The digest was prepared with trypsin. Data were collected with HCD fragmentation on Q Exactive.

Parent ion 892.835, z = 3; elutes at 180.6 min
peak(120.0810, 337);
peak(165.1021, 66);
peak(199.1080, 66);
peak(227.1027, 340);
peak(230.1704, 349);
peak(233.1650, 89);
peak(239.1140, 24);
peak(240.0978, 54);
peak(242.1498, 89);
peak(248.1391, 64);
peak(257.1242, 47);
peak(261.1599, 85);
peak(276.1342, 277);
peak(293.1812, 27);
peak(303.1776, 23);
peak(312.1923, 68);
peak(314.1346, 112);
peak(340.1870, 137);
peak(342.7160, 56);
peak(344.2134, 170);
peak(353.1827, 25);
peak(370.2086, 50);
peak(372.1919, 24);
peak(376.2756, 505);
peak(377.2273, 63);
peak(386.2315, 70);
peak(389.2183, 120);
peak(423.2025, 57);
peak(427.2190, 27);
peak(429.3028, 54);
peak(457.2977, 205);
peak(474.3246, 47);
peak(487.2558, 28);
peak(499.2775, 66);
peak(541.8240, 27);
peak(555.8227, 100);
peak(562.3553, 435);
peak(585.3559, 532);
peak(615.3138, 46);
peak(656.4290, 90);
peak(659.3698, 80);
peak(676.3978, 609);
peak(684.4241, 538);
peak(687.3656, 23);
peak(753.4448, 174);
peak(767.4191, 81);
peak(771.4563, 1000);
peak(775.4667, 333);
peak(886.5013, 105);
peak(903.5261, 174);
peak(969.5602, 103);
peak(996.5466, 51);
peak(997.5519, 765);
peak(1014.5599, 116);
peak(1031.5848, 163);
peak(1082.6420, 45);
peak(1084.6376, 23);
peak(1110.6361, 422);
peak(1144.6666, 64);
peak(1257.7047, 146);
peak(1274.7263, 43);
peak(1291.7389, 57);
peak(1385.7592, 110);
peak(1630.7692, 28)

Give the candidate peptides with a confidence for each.
[TMT6plex]-NIQVSPEIFQFLQQVNWK[TMT6plex] 99%

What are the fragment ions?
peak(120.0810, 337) [Imm-F];
peak(165.1021, 66) [n/a];
peak(199.1080, 66) [internal PE-28];
peak(227.1027, 340) [internal PE];
peak(230.1704, 349) [tag ion];
peak(233.1650, 89) [internal IF-28];
peak(239.1140, 24) [n/a];
peak(240.0978, 54) [n/a];
peak(242.1498, 89) [internal IQ];
peak(248.1391, 64) [internal FQ-28];
peak(257.1242, 47) [internal QQ];
peak(261.1599, 85) [internal IF];
peak(276.1342, 277) [internal FQ];
peak(293.1812, 27) [n/a];
peak(303.1776, 23) [n/a];
peak(312.1923, 68) [n/a];
peak(314.1346, 112) [internal SPE];
peak(340.1870, 137) [internal PEI];
peak(342.7160, 56) [n/a];
peak(344.2134, 170) [b1];
peak(353.1827, 25) [n/a];
peak(370.2086, 50) [internal LQQ];
peak(372.1919, 24) [n/a];
peak(376.2756, 505) [y1];
peak(377.2273, 63) [n/a];
peak(386.2315, 70) [n/a];
peak(389.2183, 120) [internal IFQ];
peak(423.2025, 57) [internal FQF];
peak(427.2190, 27) [internal SPEI];
peak(429.3028, 54) [a2];
peak(457.2977, 205) [b2];
peak(474.3246, 47) [n/a];
peak(487.2558, 28) [internal PEIF];
peak(499.2775, 66) [n/a];
peak(541.8240, 27) [n/a];
peak(555.8227, 100) [n/a];
peak(562.3553, 435) [y2];
peak(585.3559, 532) [b3];
peak(615.3138, 46) [internal PEIFQ];
peak(656.4290, 90) [a4];
peak(659.3698, 80) [y3-17];
peak(676.3978, 609) [y3];
peak(684.4241, 538) [b4];
peak(687.3656, 23) [n/a];
peak(753.4448, 174) [b5-18];
peak(767.4191, 81) [n/a];
peak(771.4563, 1000) [b5];
peak(775.4667, 333) [y4];
peak(886.5013, 105) [y5-17];
peak(903.5261, 174) [y5];
peak(969.5602, 103) [a7];
peak(996.5466, 51) [n/a];
peak(997.5519, 765) [b7];
peak(1014.5599, 116) [y6-17];
peak(1031.5848, 163) [y6];
peak(1082.6420, 45) [a8];
peak(1084.6376, 23) [n/a];
peak(1110.6361, 422) [b8];
peak(1144.6666, 64) [y7];
peak(1257.7047, 146) [b9];
peak(1274.7263, 43) [n/a];
peak(1291.7389, 57) [y8];
peak(1385.7592, 110) [b10];
peak(1630.7692, 28) [n/a]

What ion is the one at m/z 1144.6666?
Assignment for m/z 1144.6666: y7, i.e. the last 7 residues (LQQVNWK), charge 1+.

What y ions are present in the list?
y1, y2, y3, y4, y5, y6, y7 and y8.